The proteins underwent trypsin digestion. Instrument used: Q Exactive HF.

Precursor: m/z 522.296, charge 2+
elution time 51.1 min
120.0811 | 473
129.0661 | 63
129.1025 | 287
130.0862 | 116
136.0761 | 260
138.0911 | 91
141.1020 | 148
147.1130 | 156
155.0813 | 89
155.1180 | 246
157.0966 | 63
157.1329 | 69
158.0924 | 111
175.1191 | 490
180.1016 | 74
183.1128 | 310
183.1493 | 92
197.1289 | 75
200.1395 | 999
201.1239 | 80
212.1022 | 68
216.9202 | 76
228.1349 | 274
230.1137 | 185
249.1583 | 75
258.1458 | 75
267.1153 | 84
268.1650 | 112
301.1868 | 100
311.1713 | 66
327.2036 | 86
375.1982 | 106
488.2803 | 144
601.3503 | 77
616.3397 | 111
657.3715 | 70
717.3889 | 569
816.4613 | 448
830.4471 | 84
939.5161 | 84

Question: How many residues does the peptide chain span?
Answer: Its length is 9 residues.

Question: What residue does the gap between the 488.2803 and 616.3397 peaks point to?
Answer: A gap of 128.0594 fits glutamine (Q), residue mass 128.0586.

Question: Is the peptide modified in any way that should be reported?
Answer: Negative.

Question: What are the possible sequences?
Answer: NLVTQIAER (firm, 99%)

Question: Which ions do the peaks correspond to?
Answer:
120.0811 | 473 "unassigned"
129.0661 | 63 "unassigned"
129.1025 | 287 "unassigned"
130.0862 | 116 "unassigned"
136.0761 | 260 "unassigned"
138.0911 | 91 "unassigned"
141.1020 | 148 "unassigned"
147.1130 | 156 "unassigned"
155.0813 | 89 "unassigned"
155.1180 | 246 "unassigned"
157.0966 | 63 "unassigned"
157.1329 | 69 "unassigned"
158.0924 | 111 "y1-NH3+"
175.1191 | 490 "y1+"
180.1016 | 74 "unassigned"
183.1128 | 310 "int(VT-H2O)"
183.1493 | 92 "unassigned"
197.1289 | 75 "unassigned"
200.1395 | 999 "a2+"
201.1239 | 80 "int(VT)"
212.1022 | 68 "int(TQ-H2O)"
216.9202 | 76 "unassigned"
228.1349 | 274 "b2+"
230.1137 | 185 "int(TQ)"
249.1583 | 75 "unassigned"
258.1458 | 75 "unassigned"
267.1153 | 84 "unassigned"
268.1650 | 112 "unassigned"
301.1868 | 100 "unassigned"
311.1713 | 66 "unassigned"
327.2036 | 86 "b3+"
375.1982 | 106 "y3+"
488.2803 | 144 "y4+"
601.3503 | 77 "unassigned"
616.3397 | 111 "y5+"
657.3715 | 70 "unassigned"
717.3889 | 569 "y6+"
816.4613 | 448 "y7+"
830.4471 | 84 "unassigned"
939.5161 | 84 "unassigned"